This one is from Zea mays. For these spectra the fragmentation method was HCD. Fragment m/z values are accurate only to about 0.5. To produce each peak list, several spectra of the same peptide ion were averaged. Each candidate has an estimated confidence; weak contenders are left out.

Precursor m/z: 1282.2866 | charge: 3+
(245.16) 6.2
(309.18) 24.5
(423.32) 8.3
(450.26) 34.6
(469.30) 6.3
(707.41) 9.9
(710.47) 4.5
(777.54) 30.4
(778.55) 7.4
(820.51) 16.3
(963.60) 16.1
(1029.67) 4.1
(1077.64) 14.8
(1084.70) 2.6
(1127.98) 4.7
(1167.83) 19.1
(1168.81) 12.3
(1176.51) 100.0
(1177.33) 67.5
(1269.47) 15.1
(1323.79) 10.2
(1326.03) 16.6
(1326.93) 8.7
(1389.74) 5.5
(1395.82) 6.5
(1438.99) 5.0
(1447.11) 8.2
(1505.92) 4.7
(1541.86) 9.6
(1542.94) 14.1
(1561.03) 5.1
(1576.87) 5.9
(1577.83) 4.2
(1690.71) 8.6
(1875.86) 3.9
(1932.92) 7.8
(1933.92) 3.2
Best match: EGPALEQLDELLADPANHGAFDFAFVDADKPNYVR (0.90)
Explained intensity: 46% | Bond coverage: 8 of 34 | Stretches of unproven order: E1-Q7, L8-D9, E10-L11, A13-P15, A16-D22, F23-A24, F25-V26, D27-R35
Interpreted peaks: 1077.64 is y9, 1323.79 is y11, 1541.86 is y13, 1127.98 is y20++, 1269.47 is y23++, 1326.03 is y24++, 1447.11 is y26++, 1561.03 is y28++, 450.26 is b5-H2O, 707.41 is b7-H2O, 820.51 is b8-H2O, 1176.51 is y10 or y21++